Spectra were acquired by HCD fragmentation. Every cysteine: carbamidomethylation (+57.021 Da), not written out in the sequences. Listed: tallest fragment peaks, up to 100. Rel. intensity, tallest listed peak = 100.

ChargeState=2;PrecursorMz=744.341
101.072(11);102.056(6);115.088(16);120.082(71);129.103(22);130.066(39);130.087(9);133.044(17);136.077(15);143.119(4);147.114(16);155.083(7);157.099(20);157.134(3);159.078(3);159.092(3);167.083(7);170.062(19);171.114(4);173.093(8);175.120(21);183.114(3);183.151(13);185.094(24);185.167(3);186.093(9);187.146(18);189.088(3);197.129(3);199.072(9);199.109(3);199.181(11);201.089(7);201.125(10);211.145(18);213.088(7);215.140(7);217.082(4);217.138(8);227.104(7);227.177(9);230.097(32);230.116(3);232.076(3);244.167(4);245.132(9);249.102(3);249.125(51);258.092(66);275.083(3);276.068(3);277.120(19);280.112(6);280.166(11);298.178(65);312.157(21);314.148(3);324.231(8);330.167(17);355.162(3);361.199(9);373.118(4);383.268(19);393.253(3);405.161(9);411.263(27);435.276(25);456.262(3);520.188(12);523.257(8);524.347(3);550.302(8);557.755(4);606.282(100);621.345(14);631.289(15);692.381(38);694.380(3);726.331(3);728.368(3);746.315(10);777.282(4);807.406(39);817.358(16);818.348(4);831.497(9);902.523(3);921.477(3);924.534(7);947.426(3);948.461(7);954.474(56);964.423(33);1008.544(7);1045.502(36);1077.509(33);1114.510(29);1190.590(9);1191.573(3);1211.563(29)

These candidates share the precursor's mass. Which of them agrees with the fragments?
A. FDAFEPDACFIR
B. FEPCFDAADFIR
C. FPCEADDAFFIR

FEPCFDAADFIR, candidate B.

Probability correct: 99%
Peak annotations:
| m/z | ion |
|---|---|
| 102.06 | Imm-E |
| 120.08 | Imm-F |
| 133.04 | Imm-C(cam) |
| 175.12 | y_1 |
| 249.13 | a_2 |
| 277.12 | b_2 |
| 405.16 | internal-PCF |
| 435.28 | y_3 |
| 520.19 | internal-PCFD |
| 550.30 | y_4 |
| 557.76 | y_9²⁺ |
| 606.28 | y_10²⁺ |
| 621.35 | y_5 |
| 692.38 | y_6 |
| 807.41 | y_7 |
| 954.47 | y_8 |
| 1114.51 | y_9 |
| 1211.56 | y_10 |